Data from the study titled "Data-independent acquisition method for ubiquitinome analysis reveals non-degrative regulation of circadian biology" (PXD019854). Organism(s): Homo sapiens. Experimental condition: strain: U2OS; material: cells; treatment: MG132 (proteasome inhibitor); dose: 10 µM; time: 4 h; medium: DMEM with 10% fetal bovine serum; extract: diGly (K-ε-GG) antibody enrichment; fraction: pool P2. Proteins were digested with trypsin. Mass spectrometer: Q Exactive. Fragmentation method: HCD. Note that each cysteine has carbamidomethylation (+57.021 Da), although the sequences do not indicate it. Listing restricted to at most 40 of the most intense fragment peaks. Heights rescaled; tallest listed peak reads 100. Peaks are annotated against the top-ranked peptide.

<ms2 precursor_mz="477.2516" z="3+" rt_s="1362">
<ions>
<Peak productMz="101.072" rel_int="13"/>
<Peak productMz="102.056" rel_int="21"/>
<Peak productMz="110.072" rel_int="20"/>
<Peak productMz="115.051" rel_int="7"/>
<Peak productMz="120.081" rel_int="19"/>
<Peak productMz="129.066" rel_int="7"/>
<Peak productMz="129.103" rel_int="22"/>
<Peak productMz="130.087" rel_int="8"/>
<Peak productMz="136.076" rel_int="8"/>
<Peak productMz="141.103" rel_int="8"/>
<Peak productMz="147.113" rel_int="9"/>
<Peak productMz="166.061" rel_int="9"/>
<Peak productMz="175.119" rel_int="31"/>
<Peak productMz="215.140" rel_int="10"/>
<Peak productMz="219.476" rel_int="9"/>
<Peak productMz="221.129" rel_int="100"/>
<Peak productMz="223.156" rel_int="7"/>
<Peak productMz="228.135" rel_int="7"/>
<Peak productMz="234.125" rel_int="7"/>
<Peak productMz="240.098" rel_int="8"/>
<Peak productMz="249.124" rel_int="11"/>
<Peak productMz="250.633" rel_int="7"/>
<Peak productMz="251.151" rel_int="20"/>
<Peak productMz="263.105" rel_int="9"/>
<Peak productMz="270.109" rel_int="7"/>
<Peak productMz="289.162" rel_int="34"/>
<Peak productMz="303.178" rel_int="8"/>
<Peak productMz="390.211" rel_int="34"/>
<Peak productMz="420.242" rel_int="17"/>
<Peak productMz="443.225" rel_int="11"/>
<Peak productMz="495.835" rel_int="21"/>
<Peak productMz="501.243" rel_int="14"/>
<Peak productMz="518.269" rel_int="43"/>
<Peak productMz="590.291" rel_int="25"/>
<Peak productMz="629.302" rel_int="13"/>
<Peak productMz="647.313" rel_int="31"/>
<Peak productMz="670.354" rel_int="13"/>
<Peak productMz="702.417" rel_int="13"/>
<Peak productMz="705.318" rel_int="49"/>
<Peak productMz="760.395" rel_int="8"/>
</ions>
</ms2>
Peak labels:
175.119: y1 +R
303.178: y2 +Q
390.211: y3 +S
518.269: y4 +Q
647.313: y5 +E
760.395: y6 +I
228.135: b2 +LN
670.354: b5 +K[GG]AE
501.243: y4-NH3
250.633: y4-H2O++
629.302: y5-H2O
443.225: K[GG]AE internal
101.072: imm. Q
102.056: imm. E
Sequence: LNK[GG]AEIEQSQR
Confidence: secure
Runners-up: nothing close
Elemental formula: C58H100N20O22 | Error: +0.6 ppm | Intensity explained: 36% | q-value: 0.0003 | From protein: Ras-related protein Rab-28 (RAB28, P51157) | Protein positions: 182-192 | Taxon: Homo sapiens | Residues the ladder does not order: L1-N2, K3-E5